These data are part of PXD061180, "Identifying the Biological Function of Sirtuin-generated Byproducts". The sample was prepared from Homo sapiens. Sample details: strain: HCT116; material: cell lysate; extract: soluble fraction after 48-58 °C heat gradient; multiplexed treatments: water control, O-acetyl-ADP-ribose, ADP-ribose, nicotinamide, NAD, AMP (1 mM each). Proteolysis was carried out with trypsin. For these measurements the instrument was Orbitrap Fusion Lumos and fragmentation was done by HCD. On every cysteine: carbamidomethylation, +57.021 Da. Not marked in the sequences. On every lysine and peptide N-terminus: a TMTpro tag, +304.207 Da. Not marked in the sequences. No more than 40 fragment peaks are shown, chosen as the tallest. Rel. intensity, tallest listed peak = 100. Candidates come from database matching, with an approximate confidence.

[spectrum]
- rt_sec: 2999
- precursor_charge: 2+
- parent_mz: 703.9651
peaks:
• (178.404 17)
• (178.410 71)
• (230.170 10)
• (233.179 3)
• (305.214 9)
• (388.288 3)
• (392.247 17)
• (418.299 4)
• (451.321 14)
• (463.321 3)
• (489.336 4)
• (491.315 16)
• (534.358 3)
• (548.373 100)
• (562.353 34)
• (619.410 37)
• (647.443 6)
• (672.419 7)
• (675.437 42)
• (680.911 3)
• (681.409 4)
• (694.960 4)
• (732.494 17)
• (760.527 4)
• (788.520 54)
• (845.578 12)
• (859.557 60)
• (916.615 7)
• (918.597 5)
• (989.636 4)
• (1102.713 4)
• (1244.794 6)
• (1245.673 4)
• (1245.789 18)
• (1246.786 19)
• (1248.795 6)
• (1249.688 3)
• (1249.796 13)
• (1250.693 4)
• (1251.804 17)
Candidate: SVALLAPK
Conf.: 99%
Monoisotopic mass: 1405.9154 Da
Precursor error: +0.2 ppm
Backbone bonds with an ion: 7 of 7
Source protein: Biorientation of chromosomes in cell division protein 1-like 1 (BOD1L1, Q8NFC6)
Protein's organism: Homo sapiens
Measured neutral mass: 1405.916 Da
Termini: one end was not made by the enzyme
Order not shown by the fragments: none
Matched peaks:
y1	451.32
y2	548.37
y3	619.41
y4	732.49
y5	845.58
y6	916.62
b1	392.25
b2	491.32
b3	562.35
b4	675.44
b5	788.52
b6	859.56
a2	463.32
a3	534.36
a4	647.44
a5	760.53
p-18^2	694.96
cleaved tag	305.21